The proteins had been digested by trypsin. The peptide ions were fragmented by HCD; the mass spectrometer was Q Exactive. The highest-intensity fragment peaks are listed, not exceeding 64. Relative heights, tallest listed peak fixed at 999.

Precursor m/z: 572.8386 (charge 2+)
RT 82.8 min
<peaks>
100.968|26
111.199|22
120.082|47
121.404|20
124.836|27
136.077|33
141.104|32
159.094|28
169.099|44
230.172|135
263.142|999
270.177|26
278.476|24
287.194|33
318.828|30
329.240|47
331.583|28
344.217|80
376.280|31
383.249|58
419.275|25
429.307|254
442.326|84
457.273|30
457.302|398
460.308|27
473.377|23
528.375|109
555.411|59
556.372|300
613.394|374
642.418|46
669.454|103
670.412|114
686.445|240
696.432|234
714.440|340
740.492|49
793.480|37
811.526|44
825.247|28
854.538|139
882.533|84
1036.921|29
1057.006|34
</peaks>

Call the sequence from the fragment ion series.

Neutral mass 1143.663 Da (precursor m/z 572.8386, 2+).

Series: b; read from: N-terminus; start: a proton (1.007):
b1 287.194: +286.187 = G with the terminal +229.16
b2 344.217: +57.023 = G
b3 457.302: +113.085 = L/I
b4 556.372: +99.070 = V
b5 613.394: +57.022 = G
b6 714.440: +101.046 = T
b8 882.533: +168.093 = a gap, perhaps A + P
MH+ less water exceeds the last b ion by 244.13, corresponding to a gap, perhaps F + P, or L/I + M

Putting the steps together: (tmt)-GGLVGT{168.093}{244.13}. This is not a full sequence. I and L are not distinguished.

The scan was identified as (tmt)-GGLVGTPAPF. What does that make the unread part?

168.093 = PA (calculated 168.090)
244.13 = PF (calculated 244.121)
Calculated mass 1143.649 Da; observed 1143.663 Da.

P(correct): 99%
What each peak is:
| m/z | ion |
|---|---|
| 263.142 | y2 |
| 457.302 | b3 |
| 613.394 | b5 |
| 714.440 | b6 |
| 556.372 | b4 |
| 429.307 | a3 |
| 686.445 | a6 |
| 696.432 | b6-H2O |
| 854.538 | a8 |
| 230.172 | tag ion |
| 528.375 | a4 |
| 882.533 | b8 |
| 344.217 | b2 |
| 120.082 | imm(F) |
| 169.099 | int PA |
| 793.480 | b7-H2O |
| 287.194 | b1 |
| 141.104 | int PA-CO |